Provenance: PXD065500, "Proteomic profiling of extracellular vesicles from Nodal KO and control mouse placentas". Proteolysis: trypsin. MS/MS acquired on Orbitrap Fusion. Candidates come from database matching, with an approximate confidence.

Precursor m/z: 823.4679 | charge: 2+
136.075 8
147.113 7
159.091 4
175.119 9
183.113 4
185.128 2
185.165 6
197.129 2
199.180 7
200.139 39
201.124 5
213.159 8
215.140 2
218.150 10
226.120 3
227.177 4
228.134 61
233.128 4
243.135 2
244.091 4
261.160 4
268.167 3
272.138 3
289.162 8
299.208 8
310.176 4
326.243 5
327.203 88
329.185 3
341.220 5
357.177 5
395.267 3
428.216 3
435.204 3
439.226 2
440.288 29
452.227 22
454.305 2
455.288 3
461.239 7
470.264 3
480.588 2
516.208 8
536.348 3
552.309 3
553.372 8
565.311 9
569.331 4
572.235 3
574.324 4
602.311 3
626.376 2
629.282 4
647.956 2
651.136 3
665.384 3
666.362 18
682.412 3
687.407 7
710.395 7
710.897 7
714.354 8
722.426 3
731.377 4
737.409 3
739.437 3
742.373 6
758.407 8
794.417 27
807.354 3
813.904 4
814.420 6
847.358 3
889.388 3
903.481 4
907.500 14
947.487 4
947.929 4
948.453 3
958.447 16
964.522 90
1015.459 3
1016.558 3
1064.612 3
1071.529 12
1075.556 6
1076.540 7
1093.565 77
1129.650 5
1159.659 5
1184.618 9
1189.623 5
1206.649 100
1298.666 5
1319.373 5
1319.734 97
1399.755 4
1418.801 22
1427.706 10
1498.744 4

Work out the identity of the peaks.
  136.075 immonium Y
  175.119 y1
  185.165 internal-LV-28
  197.129 internal-TI-18
  199.180 internal-IL-28
  200.139 a2
  213.159 internal-LV
  215.140 internal-TI
  227.177 internal-IL
  228.134 b2
  243.135 internal-LE
  272.138 y2-17
  289.162 y2
  299.208 a3
  310.176 b3-17
  326.243 internal-LVI
  327.203 b3
  428.216 internal-EGLQ
  435.204 y3-17
  440.288 b4
  452.227 y3
  455.288 internal-VILE
  536.348 b5-17
  553.372 b5
  565.311 y4
  665.384 b6-17
  666.362 y5
  682.412 b6
  739.437 b7
  794.417 y6
  907.500 y7
  964.522 y8
  1075.556 y9-18
  1076.540 y9-17
  1093.565 y9
  1189.623 y10-17
  1206.649 y10
  1319.734 y11
  1418.801 y12

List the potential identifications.
#1 NLVILEGLQTIYNR	very strong

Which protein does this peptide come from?
Prolactin-3D1 (Prl3d1, P18121), residues 146 to 159.